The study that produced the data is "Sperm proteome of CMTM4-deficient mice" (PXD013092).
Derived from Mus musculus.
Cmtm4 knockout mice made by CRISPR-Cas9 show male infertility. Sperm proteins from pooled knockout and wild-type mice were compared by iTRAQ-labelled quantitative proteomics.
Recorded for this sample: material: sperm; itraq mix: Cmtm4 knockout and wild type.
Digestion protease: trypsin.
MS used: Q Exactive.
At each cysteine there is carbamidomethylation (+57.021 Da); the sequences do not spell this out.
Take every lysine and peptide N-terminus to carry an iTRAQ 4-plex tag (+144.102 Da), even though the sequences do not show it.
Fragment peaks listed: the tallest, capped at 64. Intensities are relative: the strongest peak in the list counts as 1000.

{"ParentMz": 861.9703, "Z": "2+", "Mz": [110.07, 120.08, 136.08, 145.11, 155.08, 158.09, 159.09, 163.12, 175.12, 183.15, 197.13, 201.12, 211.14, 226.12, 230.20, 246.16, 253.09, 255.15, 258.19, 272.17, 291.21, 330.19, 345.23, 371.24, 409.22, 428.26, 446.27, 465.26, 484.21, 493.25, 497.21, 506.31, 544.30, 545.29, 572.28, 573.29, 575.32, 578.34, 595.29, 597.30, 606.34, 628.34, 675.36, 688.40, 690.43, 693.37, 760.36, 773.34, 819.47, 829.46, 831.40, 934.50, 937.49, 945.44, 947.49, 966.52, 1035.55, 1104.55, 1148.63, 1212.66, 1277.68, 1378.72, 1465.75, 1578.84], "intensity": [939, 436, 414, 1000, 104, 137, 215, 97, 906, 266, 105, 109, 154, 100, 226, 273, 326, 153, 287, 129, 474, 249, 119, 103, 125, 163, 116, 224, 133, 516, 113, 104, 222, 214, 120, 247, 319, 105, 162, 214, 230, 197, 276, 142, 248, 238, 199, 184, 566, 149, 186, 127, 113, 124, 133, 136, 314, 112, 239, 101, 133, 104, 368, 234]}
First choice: ISTELTDEALFIAR, firm, 99%
Mods: only the fixed ones
Elemental formula: C74[13C]3H127N18[15N]O25
Calculated mass: 1721.9322 Da
Error: -3.5 ppm
Share of listed intensity explained: 42%
Backbone bonds with an ion: 12 of 13
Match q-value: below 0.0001
From protein: CDIP transferase, opposite strand (Cdiptos, A0A1D5RM53)
Taxon: Mus musculus
Precursor neutral mass: 1721.926 Da
Order not shown by the fragments: F11-I12
Peak assignments:
120.08: Imm-F
145.11: intact tag
158.09: y1-NH3
175.12: y1
230.20: a1
246.16: y2
258.19: b1
345.23: b2
428.26: b3-H2O
446.27: b3
506.31: y4
575.32: b4
688.40: b5
690.43: y6
819.47: y7
934.50: y8
1035.55: y9
1104.55: b9
1148.63: y10
1277.68: y11
1378.72: y12
1465.75: y13